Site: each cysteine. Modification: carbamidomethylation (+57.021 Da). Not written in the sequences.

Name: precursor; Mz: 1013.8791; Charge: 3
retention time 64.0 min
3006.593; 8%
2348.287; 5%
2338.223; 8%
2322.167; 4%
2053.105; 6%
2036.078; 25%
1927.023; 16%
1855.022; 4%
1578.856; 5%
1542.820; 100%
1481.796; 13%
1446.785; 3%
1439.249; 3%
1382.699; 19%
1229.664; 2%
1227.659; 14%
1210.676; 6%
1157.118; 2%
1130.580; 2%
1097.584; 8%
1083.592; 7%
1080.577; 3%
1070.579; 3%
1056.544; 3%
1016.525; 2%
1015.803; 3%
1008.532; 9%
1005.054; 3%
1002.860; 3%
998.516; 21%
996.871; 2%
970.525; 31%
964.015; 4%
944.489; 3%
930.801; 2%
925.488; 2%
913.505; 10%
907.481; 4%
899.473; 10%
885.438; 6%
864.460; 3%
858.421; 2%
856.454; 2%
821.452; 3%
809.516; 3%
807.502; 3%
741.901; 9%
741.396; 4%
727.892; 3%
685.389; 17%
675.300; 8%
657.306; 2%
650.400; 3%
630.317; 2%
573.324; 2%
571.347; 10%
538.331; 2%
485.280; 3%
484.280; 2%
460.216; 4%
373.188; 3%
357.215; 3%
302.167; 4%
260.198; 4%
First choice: VEKTLNTVEGIQAEVTLNPPLATITMEK (0.60); else something unlisted (0.40)
Ions assigned:
- 302.167: y(5)-18(2+)
- 357.215: b(3)
- 571.347: b(5)
- 685.389: b(6)
- 864.460: y(16)(2+)
- 913.505: b(17)(2+)
- 970.525: b(18)(2+)
- 1083.592: y(10)-17
- 2338.223: y(22)-17

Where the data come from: The sample was taken from Flavobacterium johnsoniae. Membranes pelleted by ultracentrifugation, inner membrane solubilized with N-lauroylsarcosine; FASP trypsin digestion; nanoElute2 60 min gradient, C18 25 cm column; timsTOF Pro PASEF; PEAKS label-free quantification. Digestion protease: trypsin. Measured on timsTOF Pro.